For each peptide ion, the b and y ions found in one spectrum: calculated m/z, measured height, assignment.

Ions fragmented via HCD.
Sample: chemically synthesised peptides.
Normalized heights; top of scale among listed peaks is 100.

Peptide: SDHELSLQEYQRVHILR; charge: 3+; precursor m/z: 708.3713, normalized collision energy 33
'961.024' '7' "y15 2+"
'918.455' '2' "b15 2+"
'910.427' '1' "b8"
'892.494' '81' "y14 2+"
'861.913' '5' "b14 2+"
'827.973' '100' "y13 2+"
'793.384' '1' "b13 2+"
'771.431' '67' "y12 2+"
'727.915' '16' "y11 2+"
'671.373' '8' "y10 2+"
'669.284' '4' "b6"
'637.414' '4' "y5"
'607.344' '4' "y9 2+"
'582.252' '8' "b5"
'542.822' '13' "y8 2+"
'538.346' '4' "y4"
'469.168' '27' "b4"
'340.125' '29' "b3"
'288.203' '4' "y2"
'175.119' '24' "y1"

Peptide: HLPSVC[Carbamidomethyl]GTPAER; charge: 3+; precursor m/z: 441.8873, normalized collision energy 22
'852.403' '5' "b8"
'790.351' '13' "y7"
'751.356' '14' "b7"
'694.334' '10' "b6"
'630.321' '36' "y6"
'573.299' '6' "y5"
'537.256' '2' "y10 2+"
'534.303' '37' "b5"
'472.251' '100' "y4"
'435.235' '22' "b4"
'426.705' '8' "b8 2+"
'395.679' '11' "y7 2+"
'376.181' '2' "b7 2+"
'375.199' '5' "y3"
'347.671' '5' "b6 2+"
'304.162' '1' "y2"
'287.153' '3' "y5 2+"
'267.655' '4' "b5 2+"
'251.150' '43' "b2"
'236.629' '29' "y4 2+"
'175.119' '4' "y1"

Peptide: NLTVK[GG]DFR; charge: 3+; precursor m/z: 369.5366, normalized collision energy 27
'879.468' '2' "y6"
'778.421' '10' "y5"
'679.352' '68' "y4"
'496.780' '4' "y7 2+"
'440.238' '9' "y6 2+"
'437.214' '54' "y3"
'389.714' '20' "y5 2+"
'340.180' '15' "y4 2+"
'329.182' '4' "b3"
'322.187' '100' "y2"
'228.134' '18' "b2"
'175.119' '12' "y1"

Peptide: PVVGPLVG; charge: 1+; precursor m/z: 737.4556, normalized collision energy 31
'662.424' '78' "b7"
'563.355' '85' "b6"
'541.334' '40' "y6"
'450.271' '21' "b5"
'442.266' '36' "y5"
'385.245' '95' "y4"
'353.218' '63' "b4"
'296.197' '54' "b3"
'197.128' '100' "b2"

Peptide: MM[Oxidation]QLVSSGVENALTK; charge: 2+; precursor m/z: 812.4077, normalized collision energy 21
'1345.732' '20' "y13"
'1217.674' '13' "y12"
'1104.589' '40' "y11"
'1005.521' '100' "y10"
'918.489' '27' "y9"
'831.457' '20' "y8"
'706.326' '13' "b6"
'673.370' '7' "y13 2+"
'619.294' '47' "b5"
'520.226' '40' "b4"
'407.142' '20' "b3"
'279.083' '27' "b2"
'248.160' '13' "y2"
'147.113' '7' "y1"

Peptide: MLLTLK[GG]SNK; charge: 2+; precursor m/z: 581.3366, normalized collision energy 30
'1030.625' '16' "y8"
'917.541' '100' "y7"
'814.486' '5' "b6"
'804.457' '89' "y6"
'703.410' '35' "y5"
'590.326' '29' "y4"
'515.816' '4' "y8 2+"
'459.264' '24' "b4"
'451.262' '3' "b7 2+"
'402.732' '5' "y6 2+"
'358.216' '12' "b3"
'352.208' '2' "y5 2+"
'348.188' '18' "y3"
'261.156' '7' "y2"
'245.132' '65' "b2"
'147.113' '12' "y1"

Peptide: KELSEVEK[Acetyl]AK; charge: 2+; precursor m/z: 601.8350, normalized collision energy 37
'1074.568' '58' "y9"
'1056.557' '14' "b9"
'985.520' '6' "b8"
'945.525' '97' "y8"
'832.441' '100' "y7"
'815.415' '14' "b7"
'745.409' '27' "y6"
'616.366' '36' "y5"
'587.304' '8' "b5"
'517.298' '39' "y4"
'458.261' '6' "b4"
'388.255' '56' "y3"
'371.229' '16' "b3"
'258.145' '20' "b2"
'218.150' '23' "y2"
'147.113' '22' "y1"

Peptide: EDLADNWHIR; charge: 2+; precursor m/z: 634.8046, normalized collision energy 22
'1094.490' '17' "b9"
'1024.532' '13' "y8"
'981.406' '12' "b8"
'911.448' '58' "y7"
'844.347' '6' "b7"
'840.411' '57' "y6"
'725.384' '37' "y5"
'658.268' '6' "b6"
'611.341' '21' "y4"
'570.283' '23' "y9 2+"
'544.225' '12' "b5"
'512.770' '100' "y8 2+"
'456.228' '19' "y7 2+"
'429.198' '13' "b4"
'425.262' '36' "y3"
'420.709' '6' "y6 2+"
'363.196' '4' "y5 2+"
'358.161' '32' "b3"
'288.203' '35' "y2"
'245.077' '44' "b2"
'175.119' '37' "y1"

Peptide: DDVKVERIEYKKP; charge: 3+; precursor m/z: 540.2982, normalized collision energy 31
'1375.722' '6' "b11"
'1247.627' '6' "b10"
'1084.563' '8' "b9"
'955.521' '2' "b8"
'752.412' '64' "b12 2+"
'694.917' '8' "y11 2+"
'688.364' '44' "b11 2+"
'686.336' '1' "b6"
'645.382' '17' "y10 2+"
'624.317' '7' "b10 2+"
'581.335' '17' "y9 2+"
'557.293' '4' "b5"
'542.785' '4' "b9 2+"
'531.801' '4' "y8 2+"
'458.225' '1' "b4"
'421.722' '3' "b7 2+"
'330.130' '4' "b3"
'244.166' '11' "y2"
'231.061' '13' "b2"
'116.071' '100' "y1"

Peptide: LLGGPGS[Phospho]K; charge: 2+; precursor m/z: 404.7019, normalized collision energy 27
'695.312' '21' "y7"
'582.228' '100' "y6"
'525.207' '6' "y5"
'468.185' '7' "y4"
'348.160' '2' "y7 2+"
'314.111' '1' "y2"
'284.197' '3' "b3"
'234.596' '1' "y4 2+"
'227.175' '50' "b2"
'147.113' '5' "y1"

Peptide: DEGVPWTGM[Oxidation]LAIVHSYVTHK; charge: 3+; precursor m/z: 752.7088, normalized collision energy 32
'1572.820' '5' "y14"
'1471.773' '5' "y13"
'1267.716' '4' "y11"
'1154.632' '7' "y10"
'1083.595' '8' "y9"
'970.510' '13' "y8"
'928.480' '50' "y16 2+"
'879.953' '7' "y15 2+"
'871.442' '18' "y7"
'786.914' '16' "y14 2+"
'736.390' '8' "y13 2+"
'734.383' '11' "y6"
'647.351' '2' "y5"
'542.301' '1' "y9 2+"
'484.288' '3' "y4"
'436.225' '1' "y7 2+"
'401.167' '10' "b4"
'385.219' '5' "y3"
'302.098' '100' "b3"
'284.172' '7' "y2"
'245.077' '52' "b2"
'147.113' '3' "y1"

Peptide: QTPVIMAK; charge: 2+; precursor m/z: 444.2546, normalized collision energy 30
'759.443' '4' "y7"
'658.396' '100' "y6"
'561.343' '20' "y5"
'462.274' '43' "y4"
'426.235' '13' "b4"
'380.225' '1' "y7 2+"
'349.190' '38' "y3"
'329.701' '75' "y6 2+"
'230.114' '14' "b2"
'218.150' '23' "y2"
'147.113' '19' "y1"